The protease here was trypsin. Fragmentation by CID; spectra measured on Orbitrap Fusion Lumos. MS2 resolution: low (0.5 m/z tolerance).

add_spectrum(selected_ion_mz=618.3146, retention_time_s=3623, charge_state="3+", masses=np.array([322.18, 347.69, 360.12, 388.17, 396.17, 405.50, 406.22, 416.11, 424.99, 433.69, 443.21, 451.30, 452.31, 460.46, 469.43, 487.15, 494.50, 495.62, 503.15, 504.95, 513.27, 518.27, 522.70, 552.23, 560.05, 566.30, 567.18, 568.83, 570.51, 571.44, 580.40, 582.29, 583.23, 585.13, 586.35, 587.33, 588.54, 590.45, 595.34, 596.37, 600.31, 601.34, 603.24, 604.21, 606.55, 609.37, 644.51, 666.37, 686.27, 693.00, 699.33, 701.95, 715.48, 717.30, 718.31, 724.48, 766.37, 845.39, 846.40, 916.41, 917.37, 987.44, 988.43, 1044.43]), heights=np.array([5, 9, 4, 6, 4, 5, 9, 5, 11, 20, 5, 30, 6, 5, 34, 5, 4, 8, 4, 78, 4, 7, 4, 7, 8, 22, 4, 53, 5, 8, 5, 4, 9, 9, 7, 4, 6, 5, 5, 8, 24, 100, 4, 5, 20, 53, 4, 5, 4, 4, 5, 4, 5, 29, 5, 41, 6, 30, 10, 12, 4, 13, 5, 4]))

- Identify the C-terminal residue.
  Lysine (K).

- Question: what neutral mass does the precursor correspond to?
  Multiplying (m/z − 1.00728) by 3 gives a neutral mass of 1851.922 Da.

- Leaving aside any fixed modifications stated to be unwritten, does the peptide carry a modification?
  Yes, it bears a TMTpro tag on K14.

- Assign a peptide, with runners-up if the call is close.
  EEFPTLQAAGDQDK[TMTpro] (0.99)

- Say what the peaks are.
  347.69: y3(2+), 388.17: b3-H2O, 406.22: b3, 433.69: y5(2+), 451.30: y1, 452.31: y1 M+1, 469.43: y6(2+), 503.15: b4, 504.95: y7(2+), 522.70: b10(2+), 566.30: y2, 567.18: y2 M+1, 568.83: y8(2+), 604.21: b5, 699.33: b6-H2O, 717.30: b6, 718.31: b6 M+1, 724.48: y11(2+), 845.39: b7, 846.40: b7 M+1, 916.41: b8, 917.37: b8 M+1, 987.44: b9, 988.43: b9 M+1, 1044.43: b10